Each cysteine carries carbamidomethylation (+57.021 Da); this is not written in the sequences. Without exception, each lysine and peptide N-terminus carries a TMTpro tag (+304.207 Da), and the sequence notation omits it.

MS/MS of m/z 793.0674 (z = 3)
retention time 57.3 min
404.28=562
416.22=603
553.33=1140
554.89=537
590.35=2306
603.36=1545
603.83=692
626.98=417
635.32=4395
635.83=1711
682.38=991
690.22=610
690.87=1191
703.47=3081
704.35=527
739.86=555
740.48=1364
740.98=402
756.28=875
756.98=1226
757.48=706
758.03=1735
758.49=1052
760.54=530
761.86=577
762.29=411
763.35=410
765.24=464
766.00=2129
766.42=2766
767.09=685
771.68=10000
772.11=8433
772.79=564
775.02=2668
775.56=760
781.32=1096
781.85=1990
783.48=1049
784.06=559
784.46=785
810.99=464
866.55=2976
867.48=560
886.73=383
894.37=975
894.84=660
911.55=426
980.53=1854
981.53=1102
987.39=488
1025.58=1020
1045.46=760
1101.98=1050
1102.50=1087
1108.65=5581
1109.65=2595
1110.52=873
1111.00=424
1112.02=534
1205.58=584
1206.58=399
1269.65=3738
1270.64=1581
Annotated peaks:
416.22 → y3 +QLR
553.33 → y4 +H
682.38 → y5 +E
783.48 → y6 +T
911.55 → y7 +Q
1025.58 → y8 +N
1269.65 → y10 +PM[Oxidation]
756.28 → y12^2 +NQ
894.37 → y14^2 +LY
987.39 → y16^2 +AD
404.28 → b1 +V
590.35 → b3 +AD
703.47 → b4 +L
866.55 → b5 +Y
980.53 → b6 +N
1108.65 → b7 +Q
1205.58 → b8 +P
603.36 → b8^2
1045.46 → b15^2
1102.50 → b16^2 +L
766.42 → y6-17
635.32 → y10^2 or y15^3
704.35 → b4 isotope
867.48 → b5 isotope
1109.65 → b7 isotope
1206.58 → b8 isotope
1270.64 → y10 isotope
Proposed sequence: VADLYNQPM[Oxidation]NQTEHQLR
Reliability: secure
Modifications: oxidation on M9
Elemental formula: C95[13C]7H162N28[15N]2O33S
Monoisotopic mass: 2376.1817 Da
Share of listed intensity explained: 47%
Bond coverage: 15 of 16
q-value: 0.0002
Taxon: Streptomyces formicae
Observed mass: 2376.180 Da
Order not shown by the fragments: A2-D3

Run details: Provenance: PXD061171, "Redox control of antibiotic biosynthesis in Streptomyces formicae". The sample was taken from Streptomyces formicae. Sample details: material: whole-cell biomass; medium: SFM agar; time: 5 days growth. The protein sample was treated with trypsin for digestion. Fragmentation was carried out by CID, with Orbitrap Eclipse as the instrument. The fragment scans are low resolution (about ±0.5 m/z).